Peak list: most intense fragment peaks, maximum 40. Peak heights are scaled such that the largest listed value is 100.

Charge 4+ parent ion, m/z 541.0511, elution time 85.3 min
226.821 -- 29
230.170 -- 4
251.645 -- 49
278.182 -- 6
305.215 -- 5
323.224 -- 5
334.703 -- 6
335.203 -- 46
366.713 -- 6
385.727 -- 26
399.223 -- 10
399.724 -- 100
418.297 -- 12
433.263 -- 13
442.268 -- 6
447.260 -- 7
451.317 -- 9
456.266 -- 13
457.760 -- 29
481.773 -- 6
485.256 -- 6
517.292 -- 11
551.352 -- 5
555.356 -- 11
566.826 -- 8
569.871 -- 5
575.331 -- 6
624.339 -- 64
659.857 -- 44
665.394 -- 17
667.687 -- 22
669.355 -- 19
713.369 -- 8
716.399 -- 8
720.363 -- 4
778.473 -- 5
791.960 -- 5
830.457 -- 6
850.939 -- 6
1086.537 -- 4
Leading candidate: [TMTpro]-RMLQEAVDALLDNGRR
Match probability: 99%
Elemental formula: C84[13C]7H158N28[15N]2O28S | Theoretical neutral mass: 2160.1758 Da | Precursor mass error: -0.2 ppm | Share of listed intensity explained: 42% | Cleavages seen: 8 of 15 | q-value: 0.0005 | Taxon: Bdellovibrio bacteriovorus | Neutral mass: 2160.175 Da | Stretches of unproven order: M2-E5, L11-D12, N13-R16
What each peak is:
y4++	251.645
y8++	457.760
y15++	850.939
b5++	481.773
b6++ +A	517.292
b7++ +V	566.826
b8++ +D	624.339
b9++ +A	659.857
b10++ +L	716.399
b12++ +LD	830.457
y4-NH3	485.256
y6-NH3	713.369
y13-NH3++	720.363
b2-NH3	575.331
internal VDAL	399.223
intact tag	305.215

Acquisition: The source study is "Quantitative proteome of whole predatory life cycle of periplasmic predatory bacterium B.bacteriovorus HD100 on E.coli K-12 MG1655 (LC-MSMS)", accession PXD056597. The sample originates from Bdellovibrio bacteriovorus HD100. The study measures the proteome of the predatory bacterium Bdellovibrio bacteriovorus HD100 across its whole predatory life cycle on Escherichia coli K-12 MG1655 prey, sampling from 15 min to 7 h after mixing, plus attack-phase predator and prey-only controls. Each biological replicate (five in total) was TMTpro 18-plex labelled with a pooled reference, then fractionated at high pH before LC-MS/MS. Recorded for this sample: strain: HD100 and K-12 MG1655; material: cell pellet; genotype: wild type; medium: Ca/HEPES buffer. The proteins underwent trypsin digestion. Analysis was carried out on Orbitrap Fusion Lumos.